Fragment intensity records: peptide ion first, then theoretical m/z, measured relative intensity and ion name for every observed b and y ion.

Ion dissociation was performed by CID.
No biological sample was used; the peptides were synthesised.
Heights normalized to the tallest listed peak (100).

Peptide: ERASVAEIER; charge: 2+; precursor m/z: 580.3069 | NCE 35
"175.119","9" y1; "272.148","2" b5(2+); "286.151","4" b2; "304.162","2" y2; "357.188","2" b3; "358.701","1" y6(2+); "417.246","20" y3; "428.730","2" b8(2+);
"444.220","4" b4; "493.251","3" b9(2+); "515.786","100" y9(2+); "543.289","5" b5; "546.288","6" y4; "614.326","6" b6; "617.325","14" y5; "716.394","8" y6;
"743.368","27" b7; "803.426","9" y7; "856.452","13" b8; "874.463","21" y8; "985.495","29" b9

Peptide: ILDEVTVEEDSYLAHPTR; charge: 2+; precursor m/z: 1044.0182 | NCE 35
"342.202","3" b3; "373.219","22" y3; "471.245","2" b4; "510.278","43" y4; "530.265","1" y9(2+); "570.313","4" b5; "581.315","30" y5; "594.786","3" y10(2+);
"659.307","3" y11(2+); "671.361","6" b6; "694.399","20" y6; "708.841","2" y12(2+); "759.365","9" y13(2+); "770.429","10" b7; "808.899","16" y14(2+); "857.463","12" y7;
"857.912","6" b15(2+); "873.421","22" y15(2+); "899.472","5" b8; "906.439","4" b16(2+); "930.934","24" y16(2+); "944.495","46" y8; "956.962","3" b17(2+); "987.476","13" y17(2+);
"1028.515","12" b9; "1059.522","26" y9; "1143.542","9" b10; "1188.564","43" y10; "1230.574","4" b11; "1317.607","100" y11; "1393.637","3" b12; "1416.675","36" y12;
"1506.721","3" b13; "1517.723","59" y13; "1577.758","4" b14; "1616.792","5" y14; "1714.817","46" b15; "1811.870","1" b16; "1912.917","5" b17

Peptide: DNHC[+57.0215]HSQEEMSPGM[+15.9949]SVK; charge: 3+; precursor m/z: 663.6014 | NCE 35
"230.077","1" b2; "317.665","8" y6(2+); "332.616","2" b5(2+); "333.213","2" y3; "361.181","4" y7(2+); "367.136","6" b3; "376.132","4" b6(2+); "426.701","4" y8(2+);
"440.162","14" b7(2+); "480.249","1" y4; "491.223","2" y9(2+); "504.683","23" b8(2+); "527.167","5" b4; "537.270","7" y5; "555.744","7" y10(2+); "569.204","98" b9(2+);
"619.773","5" y11(2+); "634.323","100" y6; "678.241","37" b11(2+); "721.355","57" y7; "726.767","2" b12(2+); "731.819","2" y13(2+); "751.258","6" b6; "755.278","2" b13(2+);
"811.834","14" y14(2+); "828.795","6" b14(2+); "852.395","37" y8; "872.311","6" b15(2+); "879.316","6" b7; "880.363","17" y15(2+); "921.846","8" b16(2+); "981.438","17" y9;
"1008.359","5" b8; "1110.481","11" y10; "1137.401","4" b9; "1268.442","1" b10

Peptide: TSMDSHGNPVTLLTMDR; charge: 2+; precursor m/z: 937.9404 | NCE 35
"421.186","4" y3; "522.234","19" y4; "523.289","3" y9(2+); "635.318","23" y5; "659.245","12" b6; "677.327","19" b13(2+); "716.267","10" b7; "720.867","26" y13(2+);
"748.402","16" y6; "778.380","13" y14(2+); "830.310","53" b8; "843.901","18" y15(2+); "849.450","28" y7; "850.885","10" b16(2+); "887.417","6" y16(2+); "927.362","2" b9;
"948.518","3" y8; "1026.431","15" b10; "1045.571","100" y9; "1127.479","4" b11; "1159.614","26" y10; "1216.635","69" y11; "1240.563","10" b12; "1353.647","28" b13;
"1440.726","5" y13; "1454.694","3" b14; "1555.753","2" y14; "1585.735","2" b15; "1700.762","12" b16

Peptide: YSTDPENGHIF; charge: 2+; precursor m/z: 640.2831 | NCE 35
"251.103","21" b2; "279.170","5" y2; "352.150","1" b3; "358.672","1" y6(2+); "407.198","20" y7(2+); "416.229","2" y3; "464.712","2" y8(2+); "467.177","42" b4;
"473.251","6" y4; "501.202","5" b9(2+); "515.235","12" y9(2+); "557.744","28" b10(2+); "558.751","7" y10(2+); "564.230","3" b5; "587.294","19" y5; "693.273","4" b6;
"716.336","3" y6; "807.316","4" b7; "813.389","100" y7; "864.337","3" b8; "928.416","19" y8; "1001.396","15" b9; "1029.464","27" y9; "1114.480","2" b10;
"1116.496","5" y10

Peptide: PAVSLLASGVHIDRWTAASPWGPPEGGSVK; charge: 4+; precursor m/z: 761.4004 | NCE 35
"268.166","3" b3; "337.179","2" y7(2+); "355.198","3" b4; "385.706","37" y8(2+); "390.235","2" y4; "414.217","11" y9(2+); "447.256","5" y5; "468.282","7" b5;
"472.937","2" b14(3+); "507.256","6" y10(2+); "516.795","3" b11(2+); "534.963","2" b15(3+); "555.783","73" y11(2+); "568.646","4" b16(3+); "573.338","5" b12(2+); "576.299","6" y6;
"581.366","7" b6; "592.325","6" b17(3+); "594.969","3" y17(3+); "599.299","16" y12(2+); "616.004","19" b18(3+); "630.851","7" b13(2+); "633.311","4" y18(3+); "634.817","7" y13(2+);
"645.015","54" b19(3+); "652.403","8" b7; "670.336","4" y14(2+); "673.352","33" y7; "677.365","24" b20(3+); "708.902","5" b14(2+); "716.692","12" y20(3+); "720.859","9" y15(2+);
"739.435","36" b8; "749.715","13" y21(3+); "768.722","3" y22(3+); "770.404","51" y8; "790.750","19" b23(3+); "796.456","53" b9; "797.733","9" y23(3+); "801.941","9" b15(2+);
"813.899","2" y16(2+); "821.412","16" y24(3+); "823.101","10" b24(3+); "827.426","56" y9; "852.465","9" b16(2+); "859.107","11" y25(3+); "866.115","8" b25(3+); "885.122","6" b26(3+);
"887.984","15" b17(2+); "891.950","8" y17(2+); "895.525","11" b10; "896.801","11" y26(3+); "904.129","18" b27(3+); "923.502","39" b18(2+); "925.812","36" y27(3+); "933.140","9" b28(3+);
"949.463","10" y18(2+); "958.835","100" y28(3+); "966.163","4" b29(3+); "967.018","98" b19(2+); "982.514","18" y29(3+); "1006.005","7" y19(2+); "1013.505","16" y10; "1015.545","12" b20(2+);
"1032.584","5" b11; "1074.535","8" y20(2+); "1108.584","31" b21(2+); "1110.558","24" y11; "1124.069","2" y21(2+); "1137.095","50" b22(2+); "1145.668","1" b12; "1152.580","2" y22(2+);
"1196.096","2" y23(2+); "1197.590","4" y12; "1260.695","2" b13; "1268.627","2" y13

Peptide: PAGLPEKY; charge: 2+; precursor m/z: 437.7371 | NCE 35
"169.097","19" b2; "182.081","14" y1; "226.119","23" b3; "268.639","2" y4(2+); "310.176","17" y2; "339.203","56" b4; "347.200","5" b7(2+); "536.271","100" y4;
"565.298","43" b6; "649.356","4" y5; "693.393","24" b7; "706.377","57" y6; "777.414","20" y7

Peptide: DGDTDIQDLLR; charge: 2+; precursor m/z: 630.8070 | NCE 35
"288.203","34" y2; "389.130","23" b4; "401.287","18" y3; "487.269","10" y8(2+); "504.157","23" b5; "516.314","50" y4; "544.783","5" y9(2+); "573.293","3" y10(2+);
"617.241","41" b6; "644.373","100" y5; "745.300","21" b7; "757.457","48" y6; "860.327","8" b8; "872.484","51" y7; "973.531","48" y8; "1086.495","21" b10;
"1088.558","6" y9

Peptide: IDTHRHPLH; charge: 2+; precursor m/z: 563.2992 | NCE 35
"229.118","3" b2; "330.166","3" b3; "366.214","31" y3; "380.696","6" b6(2+); "398.720","11" y6(2+); "429.222","8" b7(2+); "449.244","100" y7(2+); "467.225","13" b4;
"485.764","58" b8(2+); "503.272","8" y4; "506.757","10" y8(2+); "623.326","32" b5; "659.374","8" y5; "760.385","34" b6; "796.432","4" y6; "857.438","2" b7;
"970.522","59" b8